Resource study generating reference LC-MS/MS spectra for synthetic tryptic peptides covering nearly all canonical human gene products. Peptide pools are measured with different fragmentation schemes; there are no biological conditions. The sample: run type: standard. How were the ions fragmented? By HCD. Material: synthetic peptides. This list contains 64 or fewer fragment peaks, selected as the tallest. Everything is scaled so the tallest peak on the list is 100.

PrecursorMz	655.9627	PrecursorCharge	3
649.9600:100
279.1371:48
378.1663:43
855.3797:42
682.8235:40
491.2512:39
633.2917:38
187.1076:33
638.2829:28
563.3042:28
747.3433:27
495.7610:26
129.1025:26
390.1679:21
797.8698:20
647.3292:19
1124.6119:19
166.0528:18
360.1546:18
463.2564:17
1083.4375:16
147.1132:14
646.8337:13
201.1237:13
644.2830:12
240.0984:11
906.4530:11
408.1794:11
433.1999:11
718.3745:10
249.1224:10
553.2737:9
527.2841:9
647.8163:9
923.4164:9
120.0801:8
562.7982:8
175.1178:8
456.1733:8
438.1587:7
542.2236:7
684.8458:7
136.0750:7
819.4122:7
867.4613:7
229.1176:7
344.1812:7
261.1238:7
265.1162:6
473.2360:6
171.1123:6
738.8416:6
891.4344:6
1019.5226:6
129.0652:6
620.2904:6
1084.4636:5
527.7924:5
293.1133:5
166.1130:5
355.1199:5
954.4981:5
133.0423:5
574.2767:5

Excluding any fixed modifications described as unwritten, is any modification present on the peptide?
Yes, the peptide carries carbamidomethylation on C7 and carbamidomethylation on C11.

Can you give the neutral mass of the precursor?
1964.866 Da = 3 × (m/z − 1.00728).

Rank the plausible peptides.
  QQDTEVC[+57.0215]DSGC[+57.0215]LLERR (prob. 0.99)

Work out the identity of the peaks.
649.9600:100 precursor-18^3
279.1371:48 none
378.1663:43 none
855.3797:42 y14^2
682.8235:40 y11^2
491.2512:39 none
633.2917:38 y10^2
187.1076:33 none
638.2829:28 none
563.3042:28 none
747.3433:27 y12^2
495.7610:26 y8^2
129.1025:26 none
390.1679:21 none
797.8698:20 y13^2
647.3292:19 none
1124.6119:19 none
166.0528:18 none
360.1546:18 none
463.2564:17 none
1083.4375:16 none
147.1132:14 none
646.8337:13 none
201.1237:13 none
644.2830:12 none
240.0984:11 b2-17
906.4530:11 none
408.1794:11 none
433.1999:11 none
718.3745:10 none
249.1224:10 none
553.2737:9 y9^2
527.2841:9 none
647.8163:9 none
923.4164:9 none
120.0801:8 none
562.7982:8 none
175.1178:8 y1
456.1733:8 b4-17
438.1587:7 none
542.2236:7 none
684.8458:7 none
136.0750:7 none
819.4122:7 none
867.4613:7 none
229.1176:7 none
344.1812:7 none
261.1238:7 none
265.1162:6 none
473.2360:6 none
171.1123:6 none
738.8416:6 none
891.4344:6 none
1019.5226:6 none
129.0652:6 none
620.2904:6 none
1084.4636:5 none
527.7924:5 none
293.1133:5 none
166.1130:5 y2^2
355.1199:5 b3-17
954.4981:5 none
133.0423:5 imm(C(cam))
574.2767:5 none

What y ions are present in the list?
y1, y2, y8, y9, y10, y11, y12, y13 and y14.